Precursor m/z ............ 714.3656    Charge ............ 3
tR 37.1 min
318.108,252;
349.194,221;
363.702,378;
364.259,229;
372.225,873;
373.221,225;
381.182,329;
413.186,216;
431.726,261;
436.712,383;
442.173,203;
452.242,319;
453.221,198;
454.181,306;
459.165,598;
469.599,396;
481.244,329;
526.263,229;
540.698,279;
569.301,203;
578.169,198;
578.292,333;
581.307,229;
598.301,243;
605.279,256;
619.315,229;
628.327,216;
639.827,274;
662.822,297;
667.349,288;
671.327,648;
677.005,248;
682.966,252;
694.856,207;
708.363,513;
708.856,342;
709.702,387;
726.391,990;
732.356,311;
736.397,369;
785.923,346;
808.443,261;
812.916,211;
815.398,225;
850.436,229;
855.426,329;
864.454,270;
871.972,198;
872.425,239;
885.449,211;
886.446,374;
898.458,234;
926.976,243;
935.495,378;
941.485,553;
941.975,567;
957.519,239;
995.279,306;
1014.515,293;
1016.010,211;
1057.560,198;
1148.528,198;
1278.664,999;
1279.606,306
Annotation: [(372.225, "y3"), (726.391, "y6"), (363.702, "y6++"), (1014.515, "y17++"), (1278.664, "b11"), (639.827, "b11++"), (708.363, "b12++"), (885.449, "b15++")]
Likeliest peptide: IFSFDGRDVLQHPAWPQK
Assignment confidence: toss-up, 60%
Other contenders: another sequence or form (toss-up, 40%)
Observed mass: 2140.075 Da

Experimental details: Biological source: Ovis aries. enzyme=trypsin. Run on timsTOF Pro.